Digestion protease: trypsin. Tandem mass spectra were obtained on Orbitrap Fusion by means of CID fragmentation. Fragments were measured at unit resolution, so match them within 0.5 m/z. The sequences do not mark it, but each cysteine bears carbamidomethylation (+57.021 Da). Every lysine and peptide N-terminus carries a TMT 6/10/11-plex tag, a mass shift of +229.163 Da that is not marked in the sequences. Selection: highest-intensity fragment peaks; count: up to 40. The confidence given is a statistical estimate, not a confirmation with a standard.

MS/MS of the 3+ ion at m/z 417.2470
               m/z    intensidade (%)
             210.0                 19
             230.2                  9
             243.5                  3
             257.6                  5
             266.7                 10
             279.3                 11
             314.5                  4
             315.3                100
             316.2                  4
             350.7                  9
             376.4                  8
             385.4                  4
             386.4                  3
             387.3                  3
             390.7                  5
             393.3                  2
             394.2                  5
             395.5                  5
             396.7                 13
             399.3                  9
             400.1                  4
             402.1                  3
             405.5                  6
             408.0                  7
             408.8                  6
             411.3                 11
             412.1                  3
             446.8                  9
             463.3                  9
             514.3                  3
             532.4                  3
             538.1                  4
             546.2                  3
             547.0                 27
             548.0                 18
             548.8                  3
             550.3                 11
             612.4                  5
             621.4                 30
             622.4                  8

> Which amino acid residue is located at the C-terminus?
Lysine, written K.

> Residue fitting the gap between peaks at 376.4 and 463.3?
Gap: 86.9 | Match: serine (S) | Residue mass: 87.0

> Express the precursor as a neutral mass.
1248.719 Da, which is the difference m/z − 1.00728 multiplied by 3.

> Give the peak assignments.
| m/z | ion |
|---|---|
| 376.4 | y1 +K |
| 463.3 | y2 +S |
| 550.3 | y3 +S |
| 621.4 | y4 +A |
| 514.3 | b2 +RQ |
| 315.3 | b3 2+ +D |
| 350.7 | b4 2+ +A |
| 394.2 | b5 2+ +S |
| 612.4 | b3-NH3 |
| 411.3 | prec-H2O 3+ |
| 622.4 | y4 iso1 |

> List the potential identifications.
- RQDASSK - confident, 99%

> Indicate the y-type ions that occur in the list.
y1, y2, y3 and y4.

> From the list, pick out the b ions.
b2, b3, b4 and b5.

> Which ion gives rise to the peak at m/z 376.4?
The peak at m/z 376.4 comes from y1, that is, the last residue (K), charge 1+.

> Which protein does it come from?
Protein AHNAK2 (AHNAK2, Q8IVF2), residues 516 to 522.